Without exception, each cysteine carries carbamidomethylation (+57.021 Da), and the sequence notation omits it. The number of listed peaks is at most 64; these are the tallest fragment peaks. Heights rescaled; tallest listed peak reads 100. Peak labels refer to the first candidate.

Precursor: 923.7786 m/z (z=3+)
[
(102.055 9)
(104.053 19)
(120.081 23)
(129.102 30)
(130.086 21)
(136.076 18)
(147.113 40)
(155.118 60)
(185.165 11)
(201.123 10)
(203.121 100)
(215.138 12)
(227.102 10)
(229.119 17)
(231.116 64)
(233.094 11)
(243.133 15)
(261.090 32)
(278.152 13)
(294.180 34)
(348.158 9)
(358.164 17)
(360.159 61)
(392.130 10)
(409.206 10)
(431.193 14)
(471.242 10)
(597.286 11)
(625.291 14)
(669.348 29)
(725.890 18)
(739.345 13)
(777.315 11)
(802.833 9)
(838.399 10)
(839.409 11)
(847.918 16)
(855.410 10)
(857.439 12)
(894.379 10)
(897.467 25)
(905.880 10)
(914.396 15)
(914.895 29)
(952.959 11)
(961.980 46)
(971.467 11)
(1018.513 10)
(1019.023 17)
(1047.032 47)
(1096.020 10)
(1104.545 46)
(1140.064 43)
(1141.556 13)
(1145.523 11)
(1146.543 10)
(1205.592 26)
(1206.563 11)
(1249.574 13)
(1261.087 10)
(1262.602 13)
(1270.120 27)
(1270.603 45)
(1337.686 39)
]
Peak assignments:
147.113	y1 +K
278.152	y2 +M
1337.686	y11
669.348	y11²⁺
725.890	y12²⁺ +L
847.918	y14²⁺ +ED
897.467	y15²⁺ +V
961.980	y16²⁺ +E
1018.513	y17²⁺ +I
1047.032	y18²⁺ +G
1104.545	y19²⁺ +D
1140.064	y20²⁺ +A
1205.592	y21²⁺ +M
231.116	b2 +VM
360.159	b3 +E
129.102	y1-H2O
130.086	y1-NH3
839.409	y14-NH3²⁺
203.121	a2
201.123	internal EV-CO
215.138	internal IE-CO
229.119	internal EV
233.094	internal ME-CO
243.133	internal IE
261.090	internal ME
392.130	internal MEM
471.242	internal IEVE
102.055	imm(E)
104.053	imm(M)
120.081	imm(F)
1019.023	y17²⁺ iso1
Peptide call: VMEMADGIEVEDLPQFTTRSELMK (99%)
Mods: none; Formula: C118H193N29O41S3; Calculated monoisotopic mass: 2768.3071 Da; Intensity explained: 63%; Bond coverage: 13 of 23; Protein match: CDKN2AIP N-terminal-like protein (CDKN2AIPNL, Q96HQ2); Position in protein: 89-112; Order not fixed by the main ion series: V1-M2, E11-D12, P14-L22

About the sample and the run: Sample organism: Homo sapiens. Sample conditions: material: colorectal tissue, microdissected cells (FFPE); clinical group: adenoma. Protein digestion was performed with trypsin. The method of fragmentation was HCD.